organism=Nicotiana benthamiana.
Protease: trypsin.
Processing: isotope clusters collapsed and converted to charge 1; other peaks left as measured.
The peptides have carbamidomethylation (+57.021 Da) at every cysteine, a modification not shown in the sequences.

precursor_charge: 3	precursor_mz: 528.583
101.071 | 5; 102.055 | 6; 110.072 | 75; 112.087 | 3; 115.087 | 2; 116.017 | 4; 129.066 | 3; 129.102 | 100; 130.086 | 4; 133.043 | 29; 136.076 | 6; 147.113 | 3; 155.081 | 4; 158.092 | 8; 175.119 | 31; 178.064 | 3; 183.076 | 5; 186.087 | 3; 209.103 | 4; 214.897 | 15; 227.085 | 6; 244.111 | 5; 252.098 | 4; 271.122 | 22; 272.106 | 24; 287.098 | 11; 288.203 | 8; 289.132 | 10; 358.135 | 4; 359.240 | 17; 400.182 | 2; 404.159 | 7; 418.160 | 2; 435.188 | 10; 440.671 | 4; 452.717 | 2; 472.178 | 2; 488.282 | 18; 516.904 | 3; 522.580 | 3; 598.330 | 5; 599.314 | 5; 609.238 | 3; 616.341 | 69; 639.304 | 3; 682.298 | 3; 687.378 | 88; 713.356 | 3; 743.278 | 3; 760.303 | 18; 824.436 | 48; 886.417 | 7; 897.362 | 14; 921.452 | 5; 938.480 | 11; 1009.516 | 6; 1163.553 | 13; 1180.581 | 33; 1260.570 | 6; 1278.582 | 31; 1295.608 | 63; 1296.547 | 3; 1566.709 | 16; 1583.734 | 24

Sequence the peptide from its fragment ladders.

Precursor m/z = 528.583, charge = 3+, neutral mass = 1582.727 Da.

In the y series, reading runs from the C-terminus and begins at water plus a proton (19.018):
y1 175.119: +156.101 = R
y2 288.203: +113.084 = L/I
y3 359.240: +71.037 = A
y4 488.282: +129.042 = E
y5 616.341: +128.059 = Q
y6 687.378: +71.037 = A
y7 824.436: +137.058 = H
y8 938.480: +114.044 = N
y9 1009.516: +71.036 = A
y11 1180.581: +171.065 = possibly G + N (order not shown)
y12 1295.608: +115.027 = D
What remains between the final y ion and the whole peptide (MH+)? 288.13 = possibly C(+57.02) + K (order not shown)

Series: b; read from: N-terminus; start: a proton (1.007):
b2 289.132: +288.125 = possibly C(+57.02) + K (order not shown)
b3 404.159: +115.027 = D
b? 760.303: +356.144 = an open gap
b? 897.362: +137.059 = H
b? 1296.547: +399.185 = an open gap
From: last b ion; to: whole peptide (MH+ - H2O); difference: 269.18 = possibly L/I + R (order not shown)

What the steps support is [288.125]D[171.065]ANHAQEALR; they leave the rest open. L = Leu or Ile.

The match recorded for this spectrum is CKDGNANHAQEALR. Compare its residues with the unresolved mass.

288.125: C[Carbamidomethyl]K, 288.126 by calculation
171.065: GN, 171.064 by calculation
Peptide mass: 1582.727 Da (calculated).

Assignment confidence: secure
Peak labels:
175.119	y1 +R
288.203	y2 +L
359.240	y3 +A
488.282	y4 +E
616.341	y5 +Q
687.378	y6 +A
824.436	y7 +H
938.480	y8 +N
1009.516	y9 +A
1180.581	y11 +GN
1295.608	y12 +D
289.132	b2 +CK
404.159	b3 +D
760.303	b7
897.362	b8 +H
1296.547	b12
158.092	y1-17
598.330	y5-18
599.314	y5-17
921.452	y8-17
1163.553	y11-17
1278.582	y12-17
639.304	y12-18^2
271.122	b2-18
272.106	b2-17
743.278	b7-17
440.671	b8-17^2
133.043	a1
522.580	precursor-18^3
1583.734	precursor
186.087	int. NA
209.103	int. HA
287.098	int. DGN
358.135	int. DGNA
400.182	int. AQEA
101.071	immonium Q
102.055	immonium E
110.072	immonium H
112.087	immonium R-17